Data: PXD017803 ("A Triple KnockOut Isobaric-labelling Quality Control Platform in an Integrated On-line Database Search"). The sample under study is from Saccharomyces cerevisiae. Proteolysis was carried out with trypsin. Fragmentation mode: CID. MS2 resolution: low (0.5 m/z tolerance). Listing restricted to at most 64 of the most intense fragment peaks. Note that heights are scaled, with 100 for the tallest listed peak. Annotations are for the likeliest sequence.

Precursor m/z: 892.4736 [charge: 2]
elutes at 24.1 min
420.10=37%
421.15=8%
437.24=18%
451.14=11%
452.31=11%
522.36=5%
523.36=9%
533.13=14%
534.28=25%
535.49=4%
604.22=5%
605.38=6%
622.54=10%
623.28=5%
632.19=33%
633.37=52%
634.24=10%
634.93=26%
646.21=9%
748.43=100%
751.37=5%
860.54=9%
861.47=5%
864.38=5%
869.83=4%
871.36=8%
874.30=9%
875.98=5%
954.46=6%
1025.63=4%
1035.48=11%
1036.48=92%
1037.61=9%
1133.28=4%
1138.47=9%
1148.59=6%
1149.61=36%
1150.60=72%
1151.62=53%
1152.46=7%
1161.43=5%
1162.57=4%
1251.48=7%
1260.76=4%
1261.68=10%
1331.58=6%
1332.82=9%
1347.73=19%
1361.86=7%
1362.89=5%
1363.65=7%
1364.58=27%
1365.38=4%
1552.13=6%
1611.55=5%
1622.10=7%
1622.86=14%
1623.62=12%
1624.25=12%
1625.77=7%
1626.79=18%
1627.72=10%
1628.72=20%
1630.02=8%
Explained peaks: 437.24 is y3 +VYR | 748.43 is y6 +PVD | 1138.47 is y10 | 1251.48 is y11 +L | 1364.58 is y12 +I | 420.10 is b1 +[iTRAQ8plex]-D | 533.13 is b2 +I | 646.21 is b3 +L | 1036.48 is b7 | 1347.73 is b10 +PVD | 534.28 is y4-H2O | 633.37 is y5-H2O | 421.15 is b1 M+1 | 634.24 is y5-H2O M+1 | 1037.61 is b7 M+1
Best candidate: [iTRAQ8plex]-DILSTSDPVDVYR (prob. 99%)
Modifications: an iTRAQ 8-plex tag on the N-terminus
Calculated mass: 1782.9306 Da
Explained intensity: 44%
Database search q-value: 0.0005
Source protein: NADPH-dependent 1-acyldihydroxyacetone phosphate reductase (AYR1, P40471)
Organism: Saccharomyces cerevisiae
Observed mass: 1782.933 Da
Residues whose order the peaks leave open: S4-D7, P8-D10, V11-R13